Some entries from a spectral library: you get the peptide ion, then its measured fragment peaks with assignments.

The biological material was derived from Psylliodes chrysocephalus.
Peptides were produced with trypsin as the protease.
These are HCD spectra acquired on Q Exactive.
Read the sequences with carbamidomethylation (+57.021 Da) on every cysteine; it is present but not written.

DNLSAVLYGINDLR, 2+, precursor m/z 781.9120
110.072(34); 120.081(84); 136.076(73) <immonium Y>; 169.133(40); 175.119(162) <y1>; 185.056(62);
195.040(34); 197.129(39); 199.180(39); 200.139(51) <NL-CO internal>; 201.123(35) <LS internal>; 202.082(81) <a2>;
212.066(82) <b2-H2O>; 213.051(68) <b2-NH3>; 216.098(627); 228.134(59) <NL internal>; 230.077(999) <b2>; 254.149(49);
258.145(60) <SAV internal>; 288.203(536) <y2>; 298.139(47); 301.187(38); 315.166(85) <a3>; 325.150(37) <b3-H2O>;
329.182(583); 338.182(152); 343.161(314) <b3>; 368.192(35); 370.135(108); 371.229(46) <LSAV internal>;
395.155(110); 403.230(37) <y3>; 412.182(185) <b4-H2O>; 413.167(73) <b4-NH3>; 425.180(37); 430.192(88) <b4>;
438.197(44); 442.272(42); 455.224(50); 466.191(130); 468.248(36); 483.220(278) <b5-H2O>;
484.207(120) <b5-NH3>; 501.230(106) <b5>; 517.273(120) <y4>; 555.276(35); 565.262(45); 572.301(33) <a6>;
582.287(60) <b6-H2O>; 583.273(159) <b6-NH3>; 600.298(129) <b6>; 630.358(81) <y5>; 687.378(620) <y6>; 696.358(43) <b7-NH3>;
713.381(34) <b7>; 850.442(724) <y7>; 926.413(59); 963.526(737) <y8>; 1025.608(39); 1062.594(418) <y9>;
1122.536(726); 1133.632(267) <y10>; 1220.663(365) <y11>; 1235.616(44)
Match probability: 99%

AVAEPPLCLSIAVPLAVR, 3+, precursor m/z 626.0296
129.102(63); 133.044(61) <immonium C(cam)>; 136.076(76); 143.118(378) <a2>; 147.112(57); 157.133(43) <IA-CO internal>;
171.113(339) <b2>; 173.092(42) <AE-CO internal>; 173.128(45) <LS-CO internal>; 175.119(114) <y1>; 183.149(84); 185.129(68) <IA internal>;
185.165(41); 197.129(46) <VP internal>; 201.087(205) <AE internal>; 201.123(52) <LS internal>; 211.144(48); 235.108(55);
242.150(244) <b3>; 263.102(56); 278.185(214) <y5^2>; 282.181(52) <PLA internal>; 308.197(96) <PPL internal>; 343.197(89) <a4>;
345.224(68) <y3>; 371.193(184) <b4>; 377.219(39); 393.250(41); 419.709(41); 458.307(61) <y4>;
468.230(67) <PPLC internal>; 490.261(39); 510.765(39); 538.335(54) <y5-NH3>; 555.362(999) <y5>; 581.313(62) <PPLCL internal>;
646.351(167); 650.331(185); 654.429(282) <y6>; 662.427(88); 668.340(110) <PPLCLS internal>; 678.382(97) <b7>;
717.389(102); 725.467(578) <y7>; 744.939(43) <y14-NH3^2>; 747.398(45); 753.447(682) <y14^2>; 763.419(60);
769.410(53); 781.415(61); 799.802(40); 838.394(96); 838.570(137); 839.410(44);
839.554(50); 852.469(129); 864.471(75); 900.453(86); 925.582(225) <y9>; 951.531(95);
1013.538(52); 1020.519(75) <b10-H2O>; 1021.509(39); 1038.674(48) <y10>
Match probability: 99%

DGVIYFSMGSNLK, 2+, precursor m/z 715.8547
110.072(41); 120.081(132) <immonium F>; 129.102(116) <y1-H2O>; 130.086(45) <y1-NH3>; 136.076(153) <immonium Y>; 143.118(17);
147.113(64) <y1>; 159.092(62); 173.056(89) <b2>; 175.120(18); 185.166(38); 199.180(24);
200.140(36) <NL-CO internal>; 201.124(22); 215.139(25); 226.119(19); 227.101(39); 227.175(17);
228.134(28) <NL internal>; 235.107(19) <FS internal>; 244.129(241) <a3>; 249.159(149) <IY-CO internal>; 260.196(41) <y2>; 270.181(25) <GVI internal>;
272.124(999) <b3>; 277.154(93) <IY internal>; 283.144(52) <YF-CO internal>; 303.206(19); 305.112(19); 311.138(28) <YF internal>;
336.119(22); 357.215(49) <y3-NH3>; 372.190(18) <GSNL internal>; 374.173(19); 374.240(67) <y3>; 380.161(19) <YFS-H2O internal>;
385.208(152) <b4>; 390.166(49); 398.171(24) <YFS internal>; 407.193(29); 435.188(42); 461.272(62) <y4>;
490.205(33); 503.242(23); 518.205(30); 518.292(141) <y5>; 520.279(24); 569.299(19);
582.259(18); 590.266(25); 649.335(112) <y6>; 718.359(22) <y7-H2O>; 719.344(24) <y7-NH3>; 736.365(285) <y7>;
799.413(18); 800.412(20); 865.420(26) <y8-H2O>; 883.434(363) <y8>; 900.399(24); 939.459(20);
1028.497(28) <y9-H2O>; 1029.502(28) <y9-H2O+i>; 1046.498(467) <y9>; 1159.579(170) <y10>
Match probability: 99%

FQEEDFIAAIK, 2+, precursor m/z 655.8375
101.071(76) <immonium Q>; 102.056(110) <immonium E>; 104.053(101); 110.072(157); 120.081(999) <immonium F>; 129.102(292) <y1-H2O>;
130.087(131) <y1-NH3>; 136.076(353); 143.117(74); 147.113(257) <y1>; 157.134(81); 159.092(75);
165.102(320); 169.133(87); 171.113(67); 173.128(53); 175.119(144); 185.128(58);
185.165(100); 187.107(55); 187.144(50); 197.128(95); 199.180(53); 200.139(101);
201.123(81); 203.121(150); 213.159(85); 215.139(67); 228.135(89); 230.113(107);
249.160(75); 259.108(141) <b2-NH3>; 260.197(105) <y2>; 276.134(267) <b2>; 284.124(195); 294.179(51);
301.186(52); 302.135(109); 315.165(57); 329.182(59); 331.237(77) <y3>; 358.208(60);
371.238(66); 400.256(69); 402.272(118) <y4>; 441.731(61); 442.239(50); 442.743(56);
573.297(70) <y10-H2O^2>; 646.320(53); 647.312(70); 777.443(52) <y7>; 814.477(58); 838.428(81);
881.454(161); 882.455(374); 883.472(245); 906.495(85) <y8>; 908.463(69); 909.469(107);
981.462(57); 1008.529(65); 1035.537(227) <y9>; 1146.564(65)
Match probability: 99%

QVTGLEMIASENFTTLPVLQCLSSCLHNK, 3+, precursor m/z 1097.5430
228.134(146) <b2>; 261.156(69) <y2>; 312.156(50) <b3-NH3>; 329.183(67) <b3>; 351.166(69); 369.176(151) <b4-NH3>;
370.106(59); 398.214(87) <y3>; 401.203(76) <TGLE internal>; 441.143(122); 454.268(66); 471.294(50) <a5>;
482.261(168) <b5-NH3>; 499.290(85) <b5>; 554.227(67); 611.304(226) <b6-NH3>; 628.333(71) <b6>; 671.327(53) <y5>;
680.331(64) <y11^2>; 701.841(55); 710.845(54); 729.390(145); 741.359(64) <b7-H2O>; 742.341(93) <b7-NH3>;
758.361(101) <y6>; 759.367(118) <b7>; 775.353(55); 778.389(326) <y13^2>; 793.879(50); 794.380(59);
828.429(48); 829.368(46); 834.937(56) <y14^2>; 845.392(148) <y7>; 854.450(70) <b8-H2O>; 855.433(69) <b8-NH3>;
872.457(87) <b8>; 925.477(53) <b9-H2O>; 943.498(68) <b9>; 958.481(80) <y8>; 1032.547(57); 1092.202(46);
1118.507(191) <y9>; 1147.578(78); 1174.577(98) <y20^2>; 1175.065(79); 1177.555(60); 1210.099(164) <y21^2>;
1229.544(65) <y10-NH3>; 1246.567(143) <y10>; 1260.664(61); 1266.635(65) <y22^2>; 1332.148(68) <y23^2>; 1356.658(485);
1359.654(205) <y11>; 1397.166(78); 1407.723(77); 1532.236(58) <y27^2>; 1538.753(84) <y13-NH3>; 1555.773(999) <y13>;
1668.859(118) <y14>; 1669.840(69); 1769.902(90) <y15>; 1870.960(63) <y16>
Match probability: 99%

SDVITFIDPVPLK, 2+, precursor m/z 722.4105
110.072(88); 120.081(233) <immonium F>; 129.102(136) <y1-H2O>; 130.086(64) <y1-NH3>; 136.076(123); 147.113(168) <y1>;
159.091(67); 169.097(63); 169.133(51) <PV-CO internal>; 173.128(60); 175.071(48) <a2>; 183.149(92) <PL-CO internal>;
185.165(109) <VI-CO internal>; 187.144(59) <IT-CO internal>; 197.128(86) <PV internal>; 201.123(59); 203.066(233) <b2>; 211.144(134) <PL internal>;
213.087(80) <DP internal>; 213.160(66) <VI internal>; 214.119(166); 215.139(147) <IT internal>; 233.128(225); 249.123(79) <TF internal>;
258.145(68); 260.196(50) <y2>; 261.124(204); 274.139(108) <a3>; 275.171(50); 302.134(999) <b3>;
310.212(73) <VPL internal>; 322.155(64); 357.249(996) <y3>; 374.206(92); 386.204(47); 387.225(55) <a4>;
415.219(125) <b4>; 477.232(57) <TFID internal>; 498.255(67) <b5-H2O>; 516.266(81) <b5>; 527.172(62); 528.156(75);
532.242(69); 545.183(60); 553.371(608) <y5>; 604.331(130); 612.336(95); 645.322(80) <b6-H2O>;
668.397(175) <y6>; 673.356(67); 703.398(103); 739.252(67); 740.240(49); 757.262(233);
781.485(173) <y7>; 850.468(172); 925.350(124); 928.551(272) <y8>; 963.552(130); 1029.598(639) <y9>;
1126.608(51); 1142.682(188) <y10>; 1185.482(48); 1223.664(137)
Match probability: 99%